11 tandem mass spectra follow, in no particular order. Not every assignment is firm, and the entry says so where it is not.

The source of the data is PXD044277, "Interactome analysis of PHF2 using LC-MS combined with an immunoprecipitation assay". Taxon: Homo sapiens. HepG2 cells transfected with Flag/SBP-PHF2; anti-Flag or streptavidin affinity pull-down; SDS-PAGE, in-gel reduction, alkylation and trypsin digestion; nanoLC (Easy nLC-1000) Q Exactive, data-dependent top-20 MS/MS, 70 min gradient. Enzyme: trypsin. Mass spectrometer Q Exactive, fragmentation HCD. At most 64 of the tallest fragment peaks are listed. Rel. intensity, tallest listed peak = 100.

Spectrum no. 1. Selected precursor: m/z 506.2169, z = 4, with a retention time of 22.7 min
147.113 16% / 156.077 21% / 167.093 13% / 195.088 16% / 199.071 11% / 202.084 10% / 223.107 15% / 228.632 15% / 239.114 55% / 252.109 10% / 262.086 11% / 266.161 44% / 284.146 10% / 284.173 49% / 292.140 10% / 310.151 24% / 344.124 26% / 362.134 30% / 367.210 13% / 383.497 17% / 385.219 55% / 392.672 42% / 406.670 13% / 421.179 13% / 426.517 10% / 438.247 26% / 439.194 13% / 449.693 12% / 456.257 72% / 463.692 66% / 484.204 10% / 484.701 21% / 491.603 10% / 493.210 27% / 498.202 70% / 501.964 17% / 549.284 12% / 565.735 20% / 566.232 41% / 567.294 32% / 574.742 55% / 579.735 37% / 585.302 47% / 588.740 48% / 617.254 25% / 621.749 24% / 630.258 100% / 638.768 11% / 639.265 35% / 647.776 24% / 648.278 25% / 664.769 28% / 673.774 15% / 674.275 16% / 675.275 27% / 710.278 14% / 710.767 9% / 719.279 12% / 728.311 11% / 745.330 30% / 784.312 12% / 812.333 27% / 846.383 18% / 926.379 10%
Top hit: D[-18.0106]EYERHNSYTC[+57.0215]EATHK
Match confidence: medium
Other candidates: DE[-18.0106]YERHNSYTC[+57.0215]EATHK (very low); DEYE[-18.0106]RHNSYTC[+57.0215]EATHK (very low)
The fragments leave the site open.
Interpreted peaks for the leading candidate:
630.258 → b10-H2O^2+
456.257 → y4
498.202 → b8-H2O^2+
463.692 → b7^2+
239.114 → internal-TH
385.219 → y3
284.173 → y2
588.740 → b9^2+
585.302 → y5
266.161 → y2-H2O
579.735 → b9-H2O^2+
639.265 → b10^2+
567.294 → y5-H2O
745.330 → y6
362.134 → a3
675.275 → b5
812.333 → b6
438.247 → y4-H2O
310.151 → internal-ATH
846.383 → y7
501.964 → precursor-NH3^4+
147.113 → y1
228.632 → y4^2+
710.278 → b11-H2O^2+
367.210 → y3-H2O
406.670 → b6^2+
439.194 → internal-EATH
719.279 → b11^2+
262.086 → internal-TC[+57.0215]
728.311 → y6-NH3
199.071 → a2
292.140 → internal-ATH-H2O
926.379 → b7
426.517 → b10^3+
284.146 → y5-H2O^2+
252.109 → internal-HN
202.084 → internal-NS
710.767 → b11-NH3^2+

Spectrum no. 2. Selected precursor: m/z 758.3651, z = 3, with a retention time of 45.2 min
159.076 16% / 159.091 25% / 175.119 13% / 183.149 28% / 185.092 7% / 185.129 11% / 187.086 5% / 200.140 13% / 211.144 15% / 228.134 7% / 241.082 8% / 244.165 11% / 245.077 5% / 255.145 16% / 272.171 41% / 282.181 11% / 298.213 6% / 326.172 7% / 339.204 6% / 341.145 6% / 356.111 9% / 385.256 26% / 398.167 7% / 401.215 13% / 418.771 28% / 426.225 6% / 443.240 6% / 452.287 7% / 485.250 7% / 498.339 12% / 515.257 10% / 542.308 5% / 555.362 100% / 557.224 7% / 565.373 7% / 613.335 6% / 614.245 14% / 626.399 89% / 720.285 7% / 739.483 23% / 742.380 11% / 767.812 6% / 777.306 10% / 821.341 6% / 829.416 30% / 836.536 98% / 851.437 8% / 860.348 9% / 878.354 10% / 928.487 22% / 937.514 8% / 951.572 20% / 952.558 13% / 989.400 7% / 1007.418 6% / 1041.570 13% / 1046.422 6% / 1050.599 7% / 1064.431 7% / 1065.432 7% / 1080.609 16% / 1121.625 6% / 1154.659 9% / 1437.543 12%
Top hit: SPNE[+57.0215]EYTWEEDPLAGIIPR
Match confidence: very low
Other candidates: SPNEE[+57.0215]YTWEEDPLAGIIPR (very low); [+57.0215]-SPNEEYTWEEDPLAGIIPR (very low)
The fragments leave the site open.
Interpreted peaks for the leading candidate:
555.362 → y5
836.536 → y8
626.399 → y6
272.171 → y2
183.149 → internal-PL-CO
418.771 → y8^2+
385.256 → y3
159.091 → Imm-W
739.483 → y7
951.572 → y9
255.145 → y2-NH3
1080.609 → y10
211.144 → internal-PL
614.245 → b5
175.119 → y1
1437.543 → b11
498.339 → y4
282.181 → internal-PLA
185.129 → internal-LA
777.306 → b6
878.354 → b7
860.348 → b7-H2O
185.092 → b2
565.373 → internal-PLAGII
1065.432 → b8 isotope
452.287 → internal-PLAGI
398.167 → internal-PNE[+57.0215]
1064.431 → b8
326.172 → internal-DPL
1046.422 → b8-H2O
339.204 → internal-PLAG
245.077 → internal-ED

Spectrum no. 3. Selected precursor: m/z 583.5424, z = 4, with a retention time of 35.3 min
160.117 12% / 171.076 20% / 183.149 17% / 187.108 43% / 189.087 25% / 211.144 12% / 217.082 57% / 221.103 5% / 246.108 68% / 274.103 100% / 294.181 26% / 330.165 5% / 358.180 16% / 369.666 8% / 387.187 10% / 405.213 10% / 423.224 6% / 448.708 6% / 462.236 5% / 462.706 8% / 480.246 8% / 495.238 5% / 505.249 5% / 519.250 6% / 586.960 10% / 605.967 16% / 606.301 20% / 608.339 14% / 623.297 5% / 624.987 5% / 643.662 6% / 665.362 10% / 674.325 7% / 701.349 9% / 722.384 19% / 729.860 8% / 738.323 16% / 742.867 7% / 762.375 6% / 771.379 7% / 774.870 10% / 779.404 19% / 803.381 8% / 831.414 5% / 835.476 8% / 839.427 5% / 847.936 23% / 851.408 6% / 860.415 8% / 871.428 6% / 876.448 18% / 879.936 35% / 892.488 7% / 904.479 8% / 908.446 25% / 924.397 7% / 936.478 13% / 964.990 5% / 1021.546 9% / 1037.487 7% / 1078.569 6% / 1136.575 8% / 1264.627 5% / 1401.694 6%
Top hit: no reliable match

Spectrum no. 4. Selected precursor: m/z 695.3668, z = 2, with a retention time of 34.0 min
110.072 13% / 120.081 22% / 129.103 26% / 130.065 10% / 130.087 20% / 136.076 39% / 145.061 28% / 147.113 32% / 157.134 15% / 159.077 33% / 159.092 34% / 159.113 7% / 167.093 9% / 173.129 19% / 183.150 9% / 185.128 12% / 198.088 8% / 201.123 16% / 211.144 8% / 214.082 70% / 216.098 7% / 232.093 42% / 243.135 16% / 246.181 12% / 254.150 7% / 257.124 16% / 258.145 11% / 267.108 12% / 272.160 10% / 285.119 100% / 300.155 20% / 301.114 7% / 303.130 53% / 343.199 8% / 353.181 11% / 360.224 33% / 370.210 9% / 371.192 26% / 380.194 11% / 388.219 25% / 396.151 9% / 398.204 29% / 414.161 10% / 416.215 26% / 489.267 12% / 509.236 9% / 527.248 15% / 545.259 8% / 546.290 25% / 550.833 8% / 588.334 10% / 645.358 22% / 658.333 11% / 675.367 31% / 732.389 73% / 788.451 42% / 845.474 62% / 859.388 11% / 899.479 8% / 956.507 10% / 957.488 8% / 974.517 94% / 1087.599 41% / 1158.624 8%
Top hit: SGSALELSVE[+57.0215]NVK
Match confidence: medium
Other candidates: none
Interpreted peaks:
285.119 → b4-H2O
974.517 → y8
732.389 → y6
214.082 → b3-H2O
845.474 → y7
303.130 → b4
232.093 → b3
1087.599 → y9
360.224 → y3
159.077 → internal-SA
147.113 → y1
398.204 → b5-H2O
145.061 → b2
416.215 → b5
129.103 → y1-H2O
388.219 → a5
546.290 → y4
645.358 → y5
130.087 → y1-NH3
173.129 → internal-LS-CO
201.123 → internal-LS
243.135 → internal-LE
527.248 → b6-H2O
157.134 → internal-AL-CO
185.128 → internal-AL
246.181 → y2
956.507 → y8-H2O
272.160 → internal-SAL
343.199 → y3-NH3
545.259 → b6
957.488 → y8-NH3
198.088 → internal-GSA-H2O
216.098 → internal-GSA
254.150 → internal-SAL-H2O
301.114 → internal-E[+57.0215]N

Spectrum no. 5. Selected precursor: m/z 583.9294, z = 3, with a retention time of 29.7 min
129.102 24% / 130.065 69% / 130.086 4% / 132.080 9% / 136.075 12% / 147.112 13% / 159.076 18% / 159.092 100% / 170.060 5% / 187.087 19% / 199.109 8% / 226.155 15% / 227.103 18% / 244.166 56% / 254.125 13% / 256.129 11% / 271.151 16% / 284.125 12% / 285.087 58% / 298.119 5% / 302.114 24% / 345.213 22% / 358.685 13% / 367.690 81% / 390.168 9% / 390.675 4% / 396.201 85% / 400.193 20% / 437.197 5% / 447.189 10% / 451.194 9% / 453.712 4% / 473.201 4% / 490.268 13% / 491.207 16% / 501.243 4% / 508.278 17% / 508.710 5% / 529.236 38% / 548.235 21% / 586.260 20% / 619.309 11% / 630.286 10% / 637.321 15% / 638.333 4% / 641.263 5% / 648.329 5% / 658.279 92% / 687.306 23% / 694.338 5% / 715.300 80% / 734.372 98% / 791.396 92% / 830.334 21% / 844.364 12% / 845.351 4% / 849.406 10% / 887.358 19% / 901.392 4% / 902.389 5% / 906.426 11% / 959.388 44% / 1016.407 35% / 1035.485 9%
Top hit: NREEE[+57.0215]WDPEYTPK
Match confidence: very low
Other candidates: NREE[+57.0215]EWDPEYTPK (very low); NREEEWD[+57.0215]PEYTPK (very low)
The fragments leave the site open.
Interpreted peaks for the leading candidate:
159.092 → Imm-W
734.372 → y6
367.690 → y6^2+
715.300 → b5
244.166 → y2
529.236 → b4
1016.407 → b7
302.114 → internal-WD
129.102 → y1-H2O
687.306 → a5
345.213 → y3
548.235 → b8-H2O^2+
400.193 → b3
227.103 → internal-PE
508.278 → y4
271.151 → b2
637.321 → y5
226.155 → y2-H2O
254.125 → b2-NH3
358.685 → y6-H2O^2+
490.268 → y4-H2O
147.112 → y1
136.075 → Imm-Y
619.309 → y5-H2O
849.406 → y7
390.168 → internal-PEY
451.194 → b6^2+
1035.485 → y8
199.109 → internal-TP
508.710 → b7^2+
501.243 → a4
130.086 → y1-NH3

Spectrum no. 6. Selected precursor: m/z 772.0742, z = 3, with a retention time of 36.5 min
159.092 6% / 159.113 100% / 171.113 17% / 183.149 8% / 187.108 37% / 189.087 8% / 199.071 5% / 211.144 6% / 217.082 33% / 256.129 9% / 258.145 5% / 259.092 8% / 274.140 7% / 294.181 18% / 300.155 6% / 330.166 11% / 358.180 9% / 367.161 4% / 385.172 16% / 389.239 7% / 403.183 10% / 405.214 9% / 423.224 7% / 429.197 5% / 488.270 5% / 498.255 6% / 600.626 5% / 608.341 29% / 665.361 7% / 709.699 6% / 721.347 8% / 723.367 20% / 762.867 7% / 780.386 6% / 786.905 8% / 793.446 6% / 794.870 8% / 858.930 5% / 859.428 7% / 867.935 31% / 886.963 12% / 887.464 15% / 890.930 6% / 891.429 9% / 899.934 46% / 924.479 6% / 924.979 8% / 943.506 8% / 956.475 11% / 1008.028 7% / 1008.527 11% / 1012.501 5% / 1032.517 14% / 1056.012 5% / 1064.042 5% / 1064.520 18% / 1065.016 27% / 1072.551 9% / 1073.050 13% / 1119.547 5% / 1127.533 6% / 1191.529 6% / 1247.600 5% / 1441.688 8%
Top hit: GLEEITVH[+57.0215]NKDEVYQILEK
Match confidence: very low
Other candidates: GLEEITVHNK[+57.0215]DEVYQILEK (very low); GLEEITVHNKDE[+57.0215]VYQILEK (very low)
The fragments leave the site open.
Interpreted peaks for the leading candidate:
171.113 → b2
887.464 → y14^2+ isotope
1032.517 → b9-H2O
1073.050 → y17^2+ isotope
886.963 → y14^2+
1008.527 → y16^2+ isotope
1072.551 → y17^2+
943.506 → y15^2+
786.905 → y12^2+
1008.028 → y16^2+
389.239 → y3
793.446 → y6
300.155 → b3
429.197 → b4
258.145 → y2-H2O
1064.042 → y17-NH3^2+

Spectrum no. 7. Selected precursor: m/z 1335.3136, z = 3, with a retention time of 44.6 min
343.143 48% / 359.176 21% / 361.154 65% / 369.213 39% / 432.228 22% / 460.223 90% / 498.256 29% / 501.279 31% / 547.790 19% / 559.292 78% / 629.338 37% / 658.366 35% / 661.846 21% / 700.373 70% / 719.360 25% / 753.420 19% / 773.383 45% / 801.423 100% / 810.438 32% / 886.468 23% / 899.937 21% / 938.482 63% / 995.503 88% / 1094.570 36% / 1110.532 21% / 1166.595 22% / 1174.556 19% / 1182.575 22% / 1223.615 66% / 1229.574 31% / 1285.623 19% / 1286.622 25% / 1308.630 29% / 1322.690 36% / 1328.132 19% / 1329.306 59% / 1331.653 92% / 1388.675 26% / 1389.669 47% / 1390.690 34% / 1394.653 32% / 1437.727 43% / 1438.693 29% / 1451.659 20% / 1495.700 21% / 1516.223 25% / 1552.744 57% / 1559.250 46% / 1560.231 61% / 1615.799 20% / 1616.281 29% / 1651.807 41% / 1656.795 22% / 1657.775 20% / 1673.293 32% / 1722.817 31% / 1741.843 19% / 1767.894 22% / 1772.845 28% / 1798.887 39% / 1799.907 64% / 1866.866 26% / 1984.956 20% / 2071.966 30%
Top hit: unknown

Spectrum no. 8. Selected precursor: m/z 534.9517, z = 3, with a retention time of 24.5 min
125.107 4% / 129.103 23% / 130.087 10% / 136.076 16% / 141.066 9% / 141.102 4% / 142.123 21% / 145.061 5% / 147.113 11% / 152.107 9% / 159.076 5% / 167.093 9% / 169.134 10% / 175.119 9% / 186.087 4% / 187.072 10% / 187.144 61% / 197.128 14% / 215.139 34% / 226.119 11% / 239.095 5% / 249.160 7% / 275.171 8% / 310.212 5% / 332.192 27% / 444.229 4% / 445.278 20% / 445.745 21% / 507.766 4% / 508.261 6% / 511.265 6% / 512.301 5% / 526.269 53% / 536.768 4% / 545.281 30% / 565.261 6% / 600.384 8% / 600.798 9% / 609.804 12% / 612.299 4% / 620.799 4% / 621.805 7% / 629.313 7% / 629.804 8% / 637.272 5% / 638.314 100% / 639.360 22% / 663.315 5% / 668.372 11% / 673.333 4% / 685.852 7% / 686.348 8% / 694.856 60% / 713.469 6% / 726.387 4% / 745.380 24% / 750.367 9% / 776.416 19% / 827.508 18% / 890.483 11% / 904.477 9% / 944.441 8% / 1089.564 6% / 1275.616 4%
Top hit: LTIGEGQQHH[+57.0215]LGGAK
Match confidence: medium
Other candidates: none
Interpreted peaks:
638.314 → y12^2+
187.144 → a2
694.856 → y13^2+
215.139 → b2
545.281 → y10^2+
332.192 → y4
745.380 → y14^2+
129.103 → y1-H2O
639.360 → y6
445.278 → y5
776.416 → y7
197.128 → b2-H2O
609.804 → y11^2+
147.113 → y1
187.072 → internal-GE
130.087 → y1-NH3
600.798 → y11-H2O^2+
904.477 → y8
629.804 → y12-NH3^2+
275.171 → y3
686.348 → y13-NH3^2+
629.313 → y12-H2O^2+
685.852 → y13-H2O^2+
1089.564 → y10
508.261 → y9-NH3^2+
159.076 → internal-GE-CO
310.212 → b3-H2O
444.229 → y8-NH3^2+
1275.616 → y12
536.768 → y10-NH3^2+
186.087 → internal-GQ

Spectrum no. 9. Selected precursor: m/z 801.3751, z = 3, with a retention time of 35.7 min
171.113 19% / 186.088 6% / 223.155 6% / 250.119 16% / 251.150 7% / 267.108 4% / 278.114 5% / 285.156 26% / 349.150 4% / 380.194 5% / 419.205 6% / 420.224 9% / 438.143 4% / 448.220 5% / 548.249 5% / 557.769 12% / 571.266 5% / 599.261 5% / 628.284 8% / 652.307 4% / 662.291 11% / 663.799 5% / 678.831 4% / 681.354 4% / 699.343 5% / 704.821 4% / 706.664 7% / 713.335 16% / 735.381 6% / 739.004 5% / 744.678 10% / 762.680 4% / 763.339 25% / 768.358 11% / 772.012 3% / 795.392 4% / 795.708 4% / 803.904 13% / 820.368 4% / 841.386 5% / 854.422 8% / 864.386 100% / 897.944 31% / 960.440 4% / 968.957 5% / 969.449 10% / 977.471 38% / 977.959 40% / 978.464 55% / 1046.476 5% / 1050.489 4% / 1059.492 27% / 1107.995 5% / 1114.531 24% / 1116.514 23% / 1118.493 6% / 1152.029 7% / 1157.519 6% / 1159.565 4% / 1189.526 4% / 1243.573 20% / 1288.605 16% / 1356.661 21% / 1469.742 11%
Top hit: VANYC[+57.0215]STHLLEHITTNED[-18.0106]FR
Match confidence: fairly high
Other candidates: none
Interpreted peaks:
864.386 → y7
978.464 → y16^2+ isotope
977.959 → y16^2+
977.471 → y8
897.944 → y15^2+
1059.492 → y17^2+
285.156 → b3
763.339 → y6
1114.531 → y9
1116.514 → y18^2+
1356.661 → y11
1243.573 → y10
171.113 → b2
250.119 → internal-NY-CO
1288.605 → b11
713.335 → b12^2+
803.904 → y13^2+
557.769 → y9^2+
768.358 → y19^3+
1469.742 → y12
662.291 → y5
969.449 → y16-NH3^2+
744.678 → y18^3+
420.224 → a4
854.422 → y14^2+
1152.029 → y19^2+
706.664 → y17^3+
251.150 → internal-HL
419.205 → y3
186.088 → internal-AN
735.381 → y12^2+
223.155 → internal-HL-CO
448.220 → b4
1107.995 → y18-NH3^2+
1046.476 → b9
278.114 → internal-NY
968.957 → y16-H2O^2+
548.249 → y4
380.194 → internal-LEH
1159.565 → b10
960.440 → y8-NH3
349.150 → internal-ANY
704.821 → b12-NH3^2+
795.708 → precursor-NH3^3+
1050.489 → y17-H2O^2+
267.108 → internal-EH
795.392 → y13-NH3^2+
678.831 → y11^2+
438.143 → internal-NYC[+57.0215]

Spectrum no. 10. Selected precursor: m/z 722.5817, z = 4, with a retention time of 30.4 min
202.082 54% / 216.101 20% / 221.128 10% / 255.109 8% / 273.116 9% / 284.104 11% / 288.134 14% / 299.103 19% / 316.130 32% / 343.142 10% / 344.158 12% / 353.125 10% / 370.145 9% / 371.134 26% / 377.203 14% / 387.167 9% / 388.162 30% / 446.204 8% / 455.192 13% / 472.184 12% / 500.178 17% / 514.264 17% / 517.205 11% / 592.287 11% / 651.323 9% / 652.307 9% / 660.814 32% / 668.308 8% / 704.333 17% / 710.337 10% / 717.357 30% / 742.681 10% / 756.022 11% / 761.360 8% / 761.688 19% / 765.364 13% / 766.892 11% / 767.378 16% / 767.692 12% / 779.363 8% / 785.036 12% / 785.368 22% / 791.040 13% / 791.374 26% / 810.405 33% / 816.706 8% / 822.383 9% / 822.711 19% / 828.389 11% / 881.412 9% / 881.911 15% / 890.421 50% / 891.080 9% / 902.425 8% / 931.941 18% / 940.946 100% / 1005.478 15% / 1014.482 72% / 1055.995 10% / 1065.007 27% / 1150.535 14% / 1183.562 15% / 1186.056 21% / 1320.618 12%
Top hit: SNWEAGNTFTC[+57.0215]SVLHE[-18.0106]GLHNHHTEK
Match confidence: fairly high
Other candidates: none
Interpreted peaks:
940.946 → y16^2+
1014.482 → y17^2+
202.082 → b2
890.421 → y15^2+
810.405 → y14^2+
316.130 → internal-WE
660.814 → y11^2+
388.162 → b3
717.357 → y12^2+
1065.007 → y18^2+
791.374 → y21^3+ isotope
371.134 → b3-NH3
1186.056 → y21^2+
931.941 → y16-H2O^2+
514.264 → y4
500.178 → b4-NH3
881.911 → y15-NH3^2+
1005.478 → y17-H2O^2+
1183.562 → y10
377.203 → y3
288.134 → internal-WE-CO
1150.535 → y20^2+
765.364 → y6
791.040 → y21^3+
1320.618 → y11
344.158 → internal-AGNT
592.287 → y10^2+
766.892 → y13^2+
517.205 → b4
710.337 → y18^3+
1055.995 → y18-H2O^2+
881.412 → y15-H2O^2+
652.307 → y11-NH3^2+
387.167 → internal-WEA
651.323 → y5
902.425 → y7

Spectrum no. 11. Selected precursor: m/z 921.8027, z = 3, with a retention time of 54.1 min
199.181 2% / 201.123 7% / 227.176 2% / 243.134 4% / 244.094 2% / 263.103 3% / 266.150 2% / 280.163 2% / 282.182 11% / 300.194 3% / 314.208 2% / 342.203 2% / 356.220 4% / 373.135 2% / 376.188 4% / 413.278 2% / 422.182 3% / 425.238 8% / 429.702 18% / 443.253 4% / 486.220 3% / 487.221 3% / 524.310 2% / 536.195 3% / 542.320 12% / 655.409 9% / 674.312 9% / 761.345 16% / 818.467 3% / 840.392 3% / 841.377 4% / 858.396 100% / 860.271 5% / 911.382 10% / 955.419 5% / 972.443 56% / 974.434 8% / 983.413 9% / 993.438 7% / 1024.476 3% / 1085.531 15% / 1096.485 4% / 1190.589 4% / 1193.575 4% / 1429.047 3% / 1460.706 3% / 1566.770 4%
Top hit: VSLLEIYNEELFDLLNPSSD[-18.0106]VSER
Match confidence: medium
Other candidates: VSLLEIYNEELFDLLNPSS[-18.0106]DVSER (very low); VSLLEIYNEELFDLLNPSSDVS[-18.0106]ER (very low); VSLLEIYNEELFDLLNPSSDVSE[-18.0106]R (very low)
The fragments leave the site open.
Interpreted peaks for the leading candidate:
858.396 → y8
972.443 → y9
429.702 → y8^2+
761.345 → y7
1085.531 → y10
542.320 → b5
282.182 → b3-H2O
674.312 → y6
655.409 → b6
201.123 → internal-SL
955.419 → y9-NH3
376.188 → internal-LFD
1190.589 → b10
243.134 → internal-LE
841.377 → y8-NH3
356.220 → internal-LLE
443.253 → internal-SLLE
840.392 → y8-H2O
1460.706 → y13
263.103 → internal-FD
818.467 → b7
300.194 → b3
486.220 → internal-NEEL
524.310 → b5-H2O
373.135 → internal-NEE
342.203 → internal-DLL
413.278 → b4
314.208 → internal-SLL
227.176 → internal-LL
244.094 → internal-NE
199.181 → internal-LL-CO